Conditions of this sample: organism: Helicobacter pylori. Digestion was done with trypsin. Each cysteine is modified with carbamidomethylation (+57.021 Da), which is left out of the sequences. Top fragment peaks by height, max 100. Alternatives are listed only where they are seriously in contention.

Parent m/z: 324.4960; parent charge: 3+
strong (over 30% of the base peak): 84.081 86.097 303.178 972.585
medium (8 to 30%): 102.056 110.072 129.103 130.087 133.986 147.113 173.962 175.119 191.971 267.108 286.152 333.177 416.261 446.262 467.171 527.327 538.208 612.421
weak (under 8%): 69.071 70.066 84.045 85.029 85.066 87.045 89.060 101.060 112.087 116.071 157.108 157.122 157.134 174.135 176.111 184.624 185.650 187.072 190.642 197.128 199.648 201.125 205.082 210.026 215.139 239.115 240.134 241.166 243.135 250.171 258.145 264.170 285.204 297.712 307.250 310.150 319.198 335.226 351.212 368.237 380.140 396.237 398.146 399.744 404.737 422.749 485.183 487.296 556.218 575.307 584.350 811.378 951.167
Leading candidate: HEMSAIQR [0.99]
Theoretical neutral mass: 970.4654 Da; Precursor error: +0.7 ppm; Share of listed intensity explained: 42%; Bonds covered: 6 of 7; Protein's organism: Helicobacter pylori; Neutral mass: 970.466 Da; Stretches of unproven order: H1-E2
Ion assignments:
  175.119 y1
  303.178 y2
  416.261 y3
  487.296 y4
  267.108 b2
  398.146 b3
  485.183 b4
  556.218 b5
  157.108 y1-H2O
  286.152 y2-NH3
  380.140 b3-H2O
  467.171 b4-H2O
  538.208 b5-H2O
  239.115 a2
  84.045 Imm-E-H2O
  86.097 Imm-L/I
  102.056 Imm-E
  110.072 Imm-H
  112.087 Imm-R-NH3